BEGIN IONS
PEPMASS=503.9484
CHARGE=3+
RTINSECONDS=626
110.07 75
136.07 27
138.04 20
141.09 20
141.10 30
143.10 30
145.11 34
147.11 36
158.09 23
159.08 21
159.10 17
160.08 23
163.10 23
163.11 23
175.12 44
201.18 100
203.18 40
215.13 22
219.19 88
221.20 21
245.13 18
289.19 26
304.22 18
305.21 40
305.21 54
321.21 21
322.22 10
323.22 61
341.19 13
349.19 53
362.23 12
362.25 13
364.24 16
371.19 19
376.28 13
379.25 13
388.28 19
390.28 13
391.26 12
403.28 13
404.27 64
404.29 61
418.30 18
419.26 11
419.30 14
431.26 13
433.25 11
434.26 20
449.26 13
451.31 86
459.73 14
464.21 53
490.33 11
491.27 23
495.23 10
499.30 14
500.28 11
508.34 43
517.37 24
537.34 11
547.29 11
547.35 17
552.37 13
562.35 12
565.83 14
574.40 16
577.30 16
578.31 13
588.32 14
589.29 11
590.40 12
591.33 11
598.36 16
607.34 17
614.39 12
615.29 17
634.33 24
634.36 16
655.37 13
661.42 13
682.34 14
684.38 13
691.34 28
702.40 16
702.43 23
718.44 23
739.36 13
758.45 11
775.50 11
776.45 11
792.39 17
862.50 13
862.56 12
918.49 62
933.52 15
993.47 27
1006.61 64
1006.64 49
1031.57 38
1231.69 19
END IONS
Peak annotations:
404.29	b(1)
305.21	whole tag
349.19	y(3)
464.21	y(4)
175.12	y(1)
691.34	y(6)
993.47	y(10)
517.37	b(2)
718.44	b(5)
158.09	y(1)-NH3
245.13	y(2)-NH3
792.39	y(7)
577.30	y(5)
574.40	b(3)
933.52	b(7)
459.73	y(9)-H2O 2+
661.42	b(4)
Top candidate: [iTRAQ8plex]-VIGSGTNLDSSR - almost certain
Formula: C55[13C]7H108N19[15N]O23
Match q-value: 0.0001
Precursor neutral mass: 1508.823 Da

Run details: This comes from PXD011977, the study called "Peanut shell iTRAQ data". The sample material stems from Arachis hypogaea. enzyme=trypsin. Which instrument? TripleTOF 5600.